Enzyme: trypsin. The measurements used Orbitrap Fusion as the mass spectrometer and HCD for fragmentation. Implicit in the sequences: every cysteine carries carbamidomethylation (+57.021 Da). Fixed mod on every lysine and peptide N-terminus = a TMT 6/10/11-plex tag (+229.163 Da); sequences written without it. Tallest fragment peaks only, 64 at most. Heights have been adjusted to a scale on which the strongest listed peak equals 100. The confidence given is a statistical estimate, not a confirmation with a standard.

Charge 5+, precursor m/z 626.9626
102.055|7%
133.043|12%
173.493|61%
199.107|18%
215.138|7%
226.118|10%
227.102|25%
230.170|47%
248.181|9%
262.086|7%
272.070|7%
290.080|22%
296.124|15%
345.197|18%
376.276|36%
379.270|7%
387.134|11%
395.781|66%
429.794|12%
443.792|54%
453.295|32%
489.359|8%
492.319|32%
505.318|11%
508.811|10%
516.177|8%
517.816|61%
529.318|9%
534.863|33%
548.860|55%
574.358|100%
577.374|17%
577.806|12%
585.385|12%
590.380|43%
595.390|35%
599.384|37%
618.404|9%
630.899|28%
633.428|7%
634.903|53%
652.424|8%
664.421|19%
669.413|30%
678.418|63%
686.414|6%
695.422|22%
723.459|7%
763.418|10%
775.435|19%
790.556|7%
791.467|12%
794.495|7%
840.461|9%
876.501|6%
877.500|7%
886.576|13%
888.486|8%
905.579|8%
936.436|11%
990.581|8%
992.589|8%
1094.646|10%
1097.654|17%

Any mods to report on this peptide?
No, there is none to report.

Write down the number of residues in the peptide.
Length: 20 residues.

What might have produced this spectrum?
LKGEPLTASPECEIIEDGKK
ID confidence: 0.99
Other possibilities: none close

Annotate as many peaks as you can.
102.055 imm. E, 133.043 imm. C(cam), 199.107 internal EP-CO, 215.138 internal LT, 227.102 internal EP, 230.170 cleaved tag, 262.086 internal EC-CO, 272.070 internal EC-H2O, 290.080 internal EC, 376.276 y1, 379.270 b3^2, 387.134 internal PEC, 395.781 y3^2, 443.792 b4^2, 453.295 y4^2, 492.319 b5^2, 508.811 y5-H2O^2, 516.177 internal PECE, 517.816 y5^2, 548.860 b6^2, 574.358 y6^2, 590.380 b7-H2O^2, 599.384 b7^2, 630.899 y7^2, 634.903 b8^2, 669.413 b9-H2O^2, 678.418 b9^2, 686.414 y8-H2O^2, 695.422 y8^2, 775.435 y9^2, 790.556 y3, 791.467 b11^2, 886.576 b4, 888.486 y11^2, 905.579 y4
Apparently also in the isolation window: DIAAYIK (2+), giving 489.359 y2, 529.318 b3, 652.424 y3, 723.459 y4, 763.418 b5, 794.495 y5, 876.501 b6